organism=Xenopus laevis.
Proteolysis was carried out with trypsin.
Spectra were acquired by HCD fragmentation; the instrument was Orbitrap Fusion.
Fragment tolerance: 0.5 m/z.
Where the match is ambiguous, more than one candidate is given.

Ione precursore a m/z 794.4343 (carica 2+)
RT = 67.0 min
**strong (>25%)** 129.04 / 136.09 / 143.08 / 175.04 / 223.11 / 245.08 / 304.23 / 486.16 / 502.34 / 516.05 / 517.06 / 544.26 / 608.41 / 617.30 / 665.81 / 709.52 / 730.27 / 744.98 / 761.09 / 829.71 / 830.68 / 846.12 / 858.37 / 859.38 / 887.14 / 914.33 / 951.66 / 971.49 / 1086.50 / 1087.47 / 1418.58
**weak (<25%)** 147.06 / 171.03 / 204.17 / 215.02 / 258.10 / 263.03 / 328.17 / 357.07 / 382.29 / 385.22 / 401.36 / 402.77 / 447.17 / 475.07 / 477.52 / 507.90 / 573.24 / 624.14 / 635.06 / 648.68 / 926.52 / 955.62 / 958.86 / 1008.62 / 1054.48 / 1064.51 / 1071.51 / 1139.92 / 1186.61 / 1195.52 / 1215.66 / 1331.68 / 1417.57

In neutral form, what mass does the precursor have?
Computed: 1586.854 Da. Method: (m/z − 1.00728) × 2.

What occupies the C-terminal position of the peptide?
The residue is arginine (R).

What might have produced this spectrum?
VASDEDLKLSELLR 0.99

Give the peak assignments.
mz,ion
143.08,a2
171.03,b2
175.04,y1
258.10,b3
401.36,y3
486.16,b9++ or y8++
502.34,b5
608.41,y10++
617.30,y5 or b6
665.81,y11++
709.52,y12++
730.27,b7 or y6
744.98,y13++
858.37,y7 or b8
971.49,y8 or b9
1086.50,y9
1087.47,y9 isotope
1215.66,y10
1417.57,y12